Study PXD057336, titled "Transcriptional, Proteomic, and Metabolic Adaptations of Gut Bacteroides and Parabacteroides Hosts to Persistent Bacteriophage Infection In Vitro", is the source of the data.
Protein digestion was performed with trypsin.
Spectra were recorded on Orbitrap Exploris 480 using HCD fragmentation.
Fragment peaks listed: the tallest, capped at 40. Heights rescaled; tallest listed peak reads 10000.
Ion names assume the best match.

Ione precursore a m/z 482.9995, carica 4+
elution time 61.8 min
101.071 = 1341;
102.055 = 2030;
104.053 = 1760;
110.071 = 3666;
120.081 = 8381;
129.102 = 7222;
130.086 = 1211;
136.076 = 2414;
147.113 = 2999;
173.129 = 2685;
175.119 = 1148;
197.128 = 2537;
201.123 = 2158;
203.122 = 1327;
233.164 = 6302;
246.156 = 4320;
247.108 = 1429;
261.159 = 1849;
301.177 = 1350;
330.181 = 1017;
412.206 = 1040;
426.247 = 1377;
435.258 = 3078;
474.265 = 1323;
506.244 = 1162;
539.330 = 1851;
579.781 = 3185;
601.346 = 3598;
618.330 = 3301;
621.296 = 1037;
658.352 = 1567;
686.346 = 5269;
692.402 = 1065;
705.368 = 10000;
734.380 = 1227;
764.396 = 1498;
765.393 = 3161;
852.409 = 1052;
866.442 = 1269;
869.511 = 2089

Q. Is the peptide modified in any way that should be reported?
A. Negative.

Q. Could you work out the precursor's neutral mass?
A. 1927.969 Da, which is the difference m/z − 1.00728 multiplied by 4.

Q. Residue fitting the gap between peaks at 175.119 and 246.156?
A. gap=71.037; residue=alanine (A); residue mass=71.037

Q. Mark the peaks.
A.
m/z 101.071: imm(Q)
m/z 110.071: imm(H)
m/z 120.081: imm(F)
m/z 175.119: y1
m/z 246.156: y2
m/z 412.206: y7(2+)
m/z 474.265: y4
m/z 506.244: y9(2+)
m/z 579.781: y10(2+)
m/z 658.352: b6
m/z 686.346: y6

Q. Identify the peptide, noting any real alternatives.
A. SSKLNQLFSTHPDLDAR (0.99)

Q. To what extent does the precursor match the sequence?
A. The theoretical m/z is 483.0011, which gives an error of -3.3 ppm.

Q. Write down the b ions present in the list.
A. b6.

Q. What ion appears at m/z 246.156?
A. The signal at m/z 246.156 corresponds to y2, namely the last 2 residues (AR), charge 1+.